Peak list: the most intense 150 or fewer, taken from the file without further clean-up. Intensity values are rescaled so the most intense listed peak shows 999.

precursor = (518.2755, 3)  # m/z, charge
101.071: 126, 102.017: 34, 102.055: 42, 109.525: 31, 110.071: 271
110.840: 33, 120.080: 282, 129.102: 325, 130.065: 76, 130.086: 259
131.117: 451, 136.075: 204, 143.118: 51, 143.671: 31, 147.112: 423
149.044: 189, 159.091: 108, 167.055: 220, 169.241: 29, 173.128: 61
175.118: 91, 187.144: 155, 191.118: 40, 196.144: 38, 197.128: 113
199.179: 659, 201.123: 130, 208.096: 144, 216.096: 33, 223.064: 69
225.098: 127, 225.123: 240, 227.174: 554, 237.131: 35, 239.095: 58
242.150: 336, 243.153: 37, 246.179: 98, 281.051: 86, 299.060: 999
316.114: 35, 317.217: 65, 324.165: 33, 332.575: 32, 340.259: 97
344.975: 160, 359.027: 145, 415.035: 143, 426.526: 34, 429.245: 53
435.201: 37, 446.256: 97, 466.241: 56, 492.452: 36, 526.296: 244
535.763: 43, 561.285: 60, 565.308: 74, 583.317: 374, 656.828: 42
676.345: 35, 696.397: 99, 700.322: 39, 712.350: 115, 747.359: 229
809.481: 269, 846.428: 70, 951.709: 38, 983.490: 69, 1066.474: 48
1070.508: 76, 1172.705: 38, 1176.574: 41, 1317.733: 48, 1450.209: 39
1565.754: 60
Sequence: LQLQSHVWDEAVK
Confidence in the match: 99%
Competing matches: none in contention
Elemental formula: C70H109N19O21
Explained intensity: 30%
Backbone bonds with an ion: 10 of 12
Observed mass: 1551.805 Da
Ion assignments:
y1 +K	147.112
y2 +V	246.179
y3 +A	317.217
y4 +E	446.256
y5 +D	561.285
y6 +W	747.359
y7 +V	846.428
y8 +H	983.490
y9 +S	1070.508
y9^2+	535.763
b2 +LQ	242.150
y1-18	129.102
y1-17	130.086
b2-17	225.123
internal DEA	316.114
internal SHV	324.165
internal LQSH	466.241
imm. Q	101.071
imm. E	102.055
imm. H	110.071
imm. W	159.091
b2 isotope	243.153

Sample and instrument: Peptides were produced with trypsin as the protease. These spectra were measured on Q Exactive. Fragment peaks have been charge-reduced to 1+ wherever their charge could be determined.